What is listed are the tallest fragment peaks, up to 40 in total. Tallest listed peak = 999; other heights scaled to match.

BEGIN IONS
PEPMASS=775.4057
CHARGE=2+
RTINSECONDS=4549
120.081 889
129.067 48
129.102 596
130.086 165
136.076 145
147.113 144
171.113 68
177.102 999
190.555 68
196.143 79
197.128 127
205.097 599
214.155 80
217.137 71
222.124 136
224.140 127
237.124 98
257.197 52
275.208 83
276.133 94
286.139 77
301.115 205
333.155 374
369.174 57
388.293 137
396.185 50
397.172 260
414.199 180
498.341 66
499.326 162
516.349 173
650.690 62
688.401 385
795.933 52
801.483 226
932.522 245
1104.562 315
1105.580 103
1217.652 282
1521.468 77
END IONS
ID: GFQLGDMIGDQLKK
How sure: 99%
Could also be: -
Modifications: none; Elemental formula: C68H112N18O21S; Theoretical neutral mass: 1548.7970 Da; Intensity explained: 80%; Bonds covered: 10 of 13; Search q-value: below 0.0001; Observed mass: 1548.797 Da; Order not fixed by the main ion series: G1-F2, G5-D6, G9-D10
Peak annotations:
Imm-F	120.08
y1-H2O	129.10
y1-NH3	130.09
y1	147.11
int. LG	171.11
a2	177.10
b2	205.10
y2-H2O	257.20
y2	275.21
int. FQ	276.13
int. LGD	286.14
int. GDQ	301.12
b3	333.16
y3	388.29
int. QLGD	414.20
y4-H2O	498.34
y4-NH3	499.33
y4	516.35
y6	688.40
y7	801.48
y8	932.52
y10	1104.56
y11	1217.65

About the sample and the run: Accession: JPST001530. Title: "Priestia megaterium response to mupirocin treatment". Material from Priestia megaterium NBRC 15308 = ATCC 14581 was analysed. The proteins had been digested by trypsin. The data come from Q Exactive.